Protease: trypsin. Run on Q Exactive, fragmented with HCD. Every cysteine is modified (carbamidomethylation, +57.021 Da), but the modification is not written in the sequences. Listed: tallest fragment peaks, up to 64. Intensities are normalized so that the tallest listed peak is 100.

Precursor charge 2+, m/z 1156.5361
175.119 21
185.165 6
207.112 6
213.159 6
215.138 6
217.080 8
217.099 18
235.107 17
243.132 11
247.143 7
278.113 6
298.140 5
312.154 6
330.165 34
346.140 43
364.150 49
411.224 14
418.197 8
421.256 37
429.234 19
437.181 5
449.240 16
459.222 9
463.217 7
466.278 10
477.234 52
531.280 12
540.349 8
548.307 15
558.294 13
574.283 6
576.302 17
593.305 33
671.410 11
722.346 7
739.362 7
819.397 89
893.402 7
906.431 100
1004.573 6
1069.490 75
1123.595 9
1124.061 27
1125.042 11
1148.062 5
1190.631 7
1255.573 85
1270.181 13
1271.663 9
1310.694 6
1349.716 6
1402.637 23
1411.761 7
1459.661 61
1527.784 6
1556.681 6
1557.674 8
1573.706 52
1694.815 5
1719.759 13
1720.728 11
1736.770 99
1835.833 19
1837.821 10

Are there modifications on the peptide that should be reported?
None.

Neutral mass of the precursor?
Multiplying (m/z − 1.00728) by 2 gives a neutral mass of 2311.058 Da.

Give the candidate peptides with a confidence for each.
FSELVYNGFWYSPEGDFVR
Match confidence: 99%

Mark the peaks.
175.12 is y1, 185.17 is internal LV-CO, 207.11 is a2, 213.16 is internal LV, 215.14 is internal EL-CO, 217.08 is internal SE, 217.10 is b2-H2O, 235.11 is b2, 243.13 is internal EL, 247.14 is internal FV, 278.11 is internal YN, 312.15 is internal SEL-H2O, 330.17 is internal SEL, 346.14 is b3-H2O, 364.15 is b3, 421.26 is y3, 429.23 is internal SELV, 437.18 is internal WYS, 449.24 is a4, 459.22 is b4-H2O, 477.23 is b4, 548.31 is a5, 558.29 is b5-H2O, 576.30 is b5, 593.31 is y5, 722.35 is y6, 739.36 is b6, 819.40 is y7, 893.40 is b8-NH3, 906.43 is y8, 1069.49 is y9, 1255.57 is y10, 1402.64 is y11, 1459.66 is y12, 1556.68 is y13-NH3, 1557.67 is y13-NH3 M+1, 1573.71 is y13, 1719.76 is b14, 1736.77 is y14, 1835.83 is y15

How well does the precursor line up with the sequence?
With a calculated m/z of 1156.5366, the error comes to -0.4 ppm.

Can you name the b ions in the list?
b2, b3, b4, b5, b6 and b14.

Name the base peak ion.
m/z 906.431, ion y8, the last 8 residues (SPEGDFVR), charge 1+.